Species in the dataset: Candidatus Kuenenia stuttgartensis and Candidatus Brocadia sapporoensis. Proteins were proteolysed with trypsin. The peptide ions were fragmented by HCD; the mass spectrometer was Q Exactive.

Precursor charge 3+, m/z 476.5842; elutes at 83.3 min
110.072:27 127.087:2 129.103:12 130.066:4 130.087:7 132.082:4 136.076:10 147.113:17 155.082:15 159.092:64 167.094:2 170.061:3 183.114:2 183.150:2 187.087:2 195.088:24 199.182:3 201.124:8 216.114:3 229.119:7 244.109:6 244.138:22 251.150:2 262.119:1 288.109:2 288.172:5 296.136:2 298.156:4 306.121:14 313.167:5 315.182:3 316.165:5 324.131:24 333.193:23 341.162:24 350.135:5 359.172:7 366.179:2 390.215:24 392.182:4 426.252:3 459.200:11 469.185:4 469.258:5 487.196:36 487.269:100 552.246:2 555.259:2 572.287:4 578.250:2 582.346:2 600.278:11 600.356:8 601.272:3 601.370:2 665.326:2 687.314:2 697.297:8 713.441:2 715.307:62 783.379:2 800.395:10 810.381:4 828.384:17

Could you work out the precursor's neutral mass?
The m/z less the proton mass (1.00728), all multiplied by 3, is 1426.731 Da.

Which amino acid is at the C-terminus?
Lysine (K).

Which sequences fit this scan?
- HGEYLDLLPGWK (0.99)

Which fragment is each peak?
110.072 -> imm. H, 127.087 -> internal PG-CO, 129.103 -> y1-H2O, 130.087 -> y1-NH3, 136.076 -> imm. Y, 147.113 -> y1, 155.082 -> internal PG, 159.092 -> imm. W, 167.094 -> a2, 195.088 -> b2, 201.124 -> internal LD-CO, 216.114 -> internal GW-CO, 229.119 -> internal LD, 244.109 -> internal GW, 244.138 -> y4^2, 296.136 -> a3, 306.121 -> b3-H2O, 315.182 -> y2-H2O, 316.165 -> y2-NH3, 324.131 -> b3, 333.193 -> y2, 341.162 -> internal PGW, 350.135 -> internal GEY, 390.215 -> y3, 392.182 -> internal YLD, 459.200 -> a4, 469.185 -> b4-H2O, 469.258 -> y4-H2O, 487.196 -> b4, 487.269 -> y4, 572.287 -> a5, 600.278 -> b5, 600.356 -> y5, 687.314 -> a6, 697.297 -> b6-H2O, 713.441 -> y6, 715.307 -> b6, 800.395 -> a7, 810.381 -> b7-H2O, 828.384 -> b7

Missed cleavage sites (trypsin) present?
Zero missed sites.

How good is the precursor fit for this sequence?
Calculation gives m/z 476.5821, hence an error of +4.4 ppm.

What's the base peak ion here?
Identity of m/z 487.269: y4 - the last 4 residues (PGWK), charge 1+.

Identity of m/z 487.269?
The ion y4 accounts for m/z 487.269: the last 4 residues (PGWK), charge 1+.